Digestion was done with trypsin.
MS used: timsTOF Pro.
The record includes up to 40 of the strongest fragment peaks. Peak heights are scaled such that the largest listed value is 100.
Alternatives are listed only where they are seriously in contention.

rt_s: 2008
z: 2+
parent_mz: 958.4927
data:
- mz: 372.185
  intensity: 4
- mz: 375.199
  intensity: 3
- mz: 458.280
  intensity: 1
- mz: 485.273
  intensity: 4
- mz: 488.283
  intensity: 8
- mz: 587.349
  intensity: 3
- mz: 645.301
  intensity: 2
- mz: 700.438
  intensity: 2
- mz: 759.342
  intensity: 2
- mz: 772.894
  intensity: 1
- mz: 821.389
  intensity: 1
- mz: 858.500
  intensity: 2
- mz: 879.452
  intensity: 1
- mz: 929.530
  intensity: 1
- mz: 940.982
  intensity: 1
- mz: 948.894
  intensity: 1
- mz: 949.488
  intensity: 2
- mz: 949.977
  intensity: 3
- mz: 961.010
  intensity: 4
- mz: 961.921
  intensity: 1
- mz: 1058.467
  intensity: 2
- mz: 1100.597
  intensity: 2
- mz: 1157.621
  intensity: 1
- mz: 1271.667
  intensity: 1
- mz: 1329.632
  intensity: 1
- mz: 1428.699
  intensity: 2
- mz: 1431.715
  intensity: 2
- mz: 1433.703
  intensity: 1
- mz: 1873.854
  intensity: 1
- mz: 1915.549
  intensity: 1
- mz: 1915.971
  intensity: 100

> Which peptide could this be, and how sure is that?
1) TGAAAIC[+57.0215]NGGGGASAIVIERA [0.99]

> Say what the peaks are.
375.199 y3 | 488.283 y4 | 587.349 y5 | 700.438 y6 | 858.500 y8 | 929.530 y9 | 1100.597 y12 | 1157.621 y13 | 1271.667 y14 | 1431.715 y15 | 772.894 y16++ | 879.452 y19++ | 372.185 b5 | 485.273 b6 | 645.301 b7 | 759.342 b8 | 1058.467 b13 | 1329.632 b16 | 1428.699 b17 | 949.488 precursor-H2O++ | 949.977 precursor-NH3++ | 1915.971 precursor

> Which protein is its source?
acetyl-CoA C-acetyltransferase (BKM63_22260, A0A1J7CIY0), residues 372 to 392 (shared; other genes: 1).